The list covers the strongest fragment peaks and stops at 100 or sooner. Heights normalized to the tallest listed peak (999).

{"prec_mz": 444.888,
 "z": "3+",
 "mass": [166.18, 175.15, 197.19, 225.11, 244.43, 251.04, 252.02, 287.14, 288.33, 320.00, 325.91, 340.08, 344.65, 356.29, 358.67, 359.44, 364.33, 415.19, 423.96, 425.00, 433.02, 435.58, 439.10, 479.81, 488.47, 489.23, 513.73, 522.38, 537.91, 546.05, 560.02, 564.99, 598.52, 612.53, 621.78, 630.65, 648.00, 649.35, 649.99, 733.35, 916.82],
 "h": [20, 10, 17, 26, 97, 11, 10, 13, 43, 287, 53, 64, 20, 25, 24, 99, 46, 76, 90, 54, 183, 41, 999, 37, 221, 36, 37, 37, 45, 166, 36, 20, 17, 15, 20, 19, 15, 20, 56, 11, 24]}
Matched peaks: 225.11 = b2-18, 244.43 = y3^2 or b4^2, 320.00 = y7-18^3, 325.91 = y7^3, 340.08 = b3-18, 359.44 = y5^2 or b6^2, 364.33 = y8^3, 423.96 = y6^2 or b7^2, 439.10 = p-18^3, 488.47 = y7^2, 546.05 = y8^2
Top hit: ELDEETERRR
How sure: near certain
Mods: none
Explained intensity: 68%
Cleavages seen: 2 of 9
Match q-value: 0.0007
From protein: Periplakin (PPL, O60437)
Location: 898-907

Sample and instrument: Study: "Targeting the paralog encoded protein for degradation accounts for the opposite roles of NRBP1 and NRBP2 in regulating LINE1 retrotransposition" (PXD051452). The origin of the sample is Homo sapiens. Recorded for this sample: strain: MCF-7; material: cells; extract: immunoprecipitate, in-gel trypsin digest. Digestion of the proteins employed trypsin. Fragment m/z values are accurate only to about 0.5.